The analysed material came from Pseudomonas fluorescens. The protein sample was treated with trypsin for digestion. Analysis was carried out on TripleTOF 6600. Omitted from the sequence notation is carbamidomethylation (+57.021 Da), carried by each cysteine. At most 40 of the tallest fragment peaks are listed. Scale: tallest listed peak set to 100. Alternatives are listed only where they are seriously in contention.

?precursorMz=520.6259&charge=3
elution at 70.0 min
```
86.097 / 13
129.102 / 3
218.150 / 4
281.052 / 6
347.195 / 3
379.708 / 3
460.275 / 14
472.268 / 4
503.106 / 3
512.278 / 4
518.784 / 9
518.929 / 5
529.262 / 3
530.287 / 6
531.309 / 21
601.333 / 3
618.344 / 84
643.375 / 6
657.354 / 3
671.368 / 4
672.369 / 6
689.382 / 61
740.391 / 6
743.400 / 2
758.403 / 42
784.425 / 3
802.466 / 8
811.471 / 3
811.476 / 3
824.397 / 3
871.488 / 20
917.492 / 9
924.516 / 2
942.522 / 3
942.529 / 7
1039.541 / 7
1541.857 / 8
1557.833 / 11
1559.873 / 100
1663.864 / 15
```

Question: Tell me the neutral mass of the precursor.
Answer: First m/z − 1.00728, then × 3: 1558.856 Da.

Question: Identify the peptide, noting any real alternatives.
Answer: TKQATLDLASALEAK
Assignment confidence: 0.99

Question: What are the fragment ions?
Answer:
* 86.097 = immonium L/I
* 129.102 = y1-18
* 218.150 = y2
* 347.195 = y3
* 379.708 = b7^2
* 460.275 = y4
* 512.278 = b5-18
* 530.287 = b5
* 531.309 = y5
* 618.344 = y6
* 643.375 = b6
* 657.354 = y13-17^2
* 671.368 = y7-18
* 689.382 = y7
* 740.391 = b7-18
* 758.403 = b7
* 802.466 = y8
* 871.488 = b8
* 917.492 = y9
* 924.516 = b9-18
* 942.522 = b9